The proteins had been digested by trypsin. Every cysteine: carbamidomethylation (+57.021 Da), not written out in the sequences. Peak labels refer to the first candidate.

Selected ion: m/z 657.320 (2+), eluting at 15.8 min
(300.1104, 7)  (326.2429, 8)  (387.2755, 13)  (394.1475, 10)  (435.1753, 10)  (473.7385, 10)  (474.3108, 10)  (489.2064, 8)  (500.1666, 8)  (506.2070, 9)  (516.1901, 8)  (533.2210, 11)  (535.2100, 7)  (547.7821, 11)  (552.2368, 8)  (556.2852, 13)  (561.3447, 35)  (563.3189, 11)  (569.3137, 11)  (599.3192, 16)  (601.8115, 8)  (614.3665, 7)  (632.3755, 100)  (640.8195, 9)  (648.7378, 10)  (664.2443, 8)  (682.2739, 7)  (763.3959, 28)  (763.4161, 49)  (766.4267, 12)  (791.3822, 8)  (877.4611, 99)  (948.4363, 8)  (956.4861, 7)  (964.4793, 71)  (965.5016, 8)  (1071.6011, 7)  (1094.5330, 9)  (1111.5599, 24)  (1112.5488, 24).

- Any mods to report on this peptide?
  No, none to report.

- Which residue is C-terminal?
  That is arginine (R).

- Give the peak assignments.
  y3 +LVR: 387.2755
y4 +S: 474.3108
y5 +S: 561.3447
y6 +A: 632.3755
y7 +M: 763.4161
y8 +N: 877.4611
y9 +S: 964.4793
y10 +F: 1111.5599
y10^2+: 556.2852
b6: 682.2739
y6-H2O: 614.3665
y9-H2O^2+: 473.7385
y10-NH3: 1094.5330
b5-H2O: 533.2210

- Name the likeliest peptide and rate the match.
  AMFSNMASSLVR (confidence 99%)

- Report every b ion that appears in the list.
  b6.

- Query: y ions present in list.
  y3, y4, y5, y6, y7, y8, y9 and y10.